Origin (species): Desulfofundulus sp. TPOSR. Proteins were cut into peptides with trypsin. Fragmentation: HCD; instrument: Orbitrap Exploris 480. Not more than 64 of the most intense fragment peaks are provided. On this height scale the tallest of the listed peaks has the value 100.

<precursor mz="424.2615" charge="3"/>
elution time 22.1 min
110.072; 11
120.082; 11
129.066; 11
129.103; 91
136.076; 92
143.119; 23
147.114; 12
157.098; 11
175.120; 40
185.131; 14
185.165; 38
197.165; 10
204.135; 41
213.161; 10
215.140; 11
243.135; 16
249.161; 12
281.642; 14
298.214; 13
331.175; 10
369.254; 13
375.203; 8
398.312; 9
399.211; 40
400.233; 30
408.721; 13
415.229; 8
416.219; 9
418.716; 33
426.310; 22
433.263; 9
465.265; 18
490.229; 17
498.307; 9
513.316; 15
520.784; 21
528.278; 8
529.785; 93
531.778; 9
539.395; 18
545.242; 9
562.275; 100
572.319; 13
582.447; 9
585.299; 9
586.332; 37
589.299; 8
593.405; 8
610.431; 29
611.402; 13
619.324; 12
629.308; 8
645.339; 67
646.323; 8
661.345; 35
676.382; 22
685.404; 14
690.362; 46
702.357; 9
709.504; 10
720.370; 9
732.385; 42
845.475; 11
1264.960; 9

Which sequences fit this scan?
KIALIAVYSHR
Certainty: 99%

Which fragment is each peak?
175.120 -> y1 | 399.211 -> y3 | 562.275 -> y4 | 281.642 -> y4²⁺ | 661.345 -> y5 | 331.175 -> y5²⁺ | 732.385 -> y6 | 845.475 -> y7 | 426.310 -> b4 | 539.395 -> b5 | 610.431 -> b6 | 709.504 -> b7 | 593.405 -> b6-NH3 | 398.312 -> a4 | 298.214 -> int IAL | 369.254 -> int ALIA | 110.072 -> Imm-H | 136.076 -> Imm-Y

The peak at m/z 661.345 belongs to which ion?
Identity of m/z 661.345: y5 - the last 5 residues (VYSHR), charge 1+.

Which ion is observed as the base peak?
The ion at m/z 562.275 is y4, corresponding to the last 4 residues (YSHR), charge 1+.